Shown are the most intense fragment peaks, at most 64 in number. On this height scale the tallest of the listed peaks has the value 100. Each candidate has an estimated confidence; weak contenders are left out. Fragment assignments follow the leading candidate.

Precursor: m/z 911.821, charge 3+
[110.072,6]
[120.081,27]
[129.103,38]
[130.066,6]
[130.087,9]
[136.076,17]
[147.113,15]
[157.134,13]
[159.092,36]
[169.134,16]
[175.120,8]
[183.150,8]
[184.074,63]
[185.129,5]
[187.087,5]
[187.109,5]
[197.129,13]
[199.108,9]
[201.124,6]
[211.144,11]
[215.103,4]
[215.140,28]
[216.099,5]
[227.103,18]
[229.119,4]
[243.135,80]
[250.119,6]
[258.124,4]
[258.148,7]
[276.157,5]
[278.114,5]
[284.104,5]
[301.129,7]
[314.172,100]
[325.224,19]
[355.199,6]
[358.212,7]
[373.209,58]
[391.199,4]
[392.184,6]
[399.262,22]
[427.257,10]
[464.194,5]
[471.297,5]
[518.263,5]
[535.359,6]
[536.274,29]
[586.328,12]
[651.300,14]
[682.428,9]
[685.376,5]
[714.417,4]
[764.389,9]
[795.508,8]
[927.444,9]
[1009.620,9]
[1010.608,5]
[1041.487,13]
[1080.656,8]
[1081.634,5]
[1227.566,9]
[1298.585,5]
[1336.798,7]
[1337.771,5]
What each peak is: 147.11 [y1] | 276.16 [y2] | 373.21 [y3] | 187.11 [y3(2+)] | 536.27 [y4] | 651.30 [y5] | 764.39 [y6] | 927.44 [y7] | 1041.49 [y8] | 1227.57 [y9] | 243.14 [b2] | 314.17 [b3] | 427.26 [b4] | 1336.80 [b12] | 129.10 [y1-H2O] | 130.09 [y1-NH3] | 258.15 [y2-H2O] | 130.07 [y2-NH3(2+)] | 355.20 [y3-H2O] | 518.26 [y4-H2O] | 215.14 [a2] | 399.26 [a4] | 157.13 [AI-CO internal] | 169.13 [PV-CO internal] | 183.15 [IP-CO internal] | 185.13 [AI internal] | 197.13 [PV internal] | 199.11 [PE-CO internal] | 201.12 [LD-CO internal] | 211.14 [IP internal] | 215.10 [DV internal] | 227.10 [PE internal] | 229.12 [LD internal] | 250.12 [NY-CO internal] | 258.12 [AW internal] | 278.11 [NY internal] | 301.13 [WN internal] | 325.22 [PVK internal] | 358.21 [PIF internal] | 391.20 [NYI internal] | 392.18 [YID internal] | 464.19 [WNY internal] | 471.30 [PIFL internal] | 535.36 [PVKPI internal] | 586.33 [PIFLD internal] | 682.43 [PVKPIF internal] | 120.08 [imm(F)] | 136.08 [imm(Y)] | 159.09 [imm(W)]
ID: LEAIPVKPIFLDVAWNYIDYPEK, high, 99%
Share of listed intensity explained: 84%
Protein match: Signal recognition particle subunit SRP68 (NCU10927, A7UWE1)
Location: 569-591
Neutral mass: 2732.441 Da

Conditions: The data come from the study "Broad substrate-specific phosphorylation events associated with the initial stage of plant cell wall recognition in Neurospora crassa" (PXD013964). The material is from Neurospora crassa. The protease used was trypsin. Spectrometer: Q Exactive.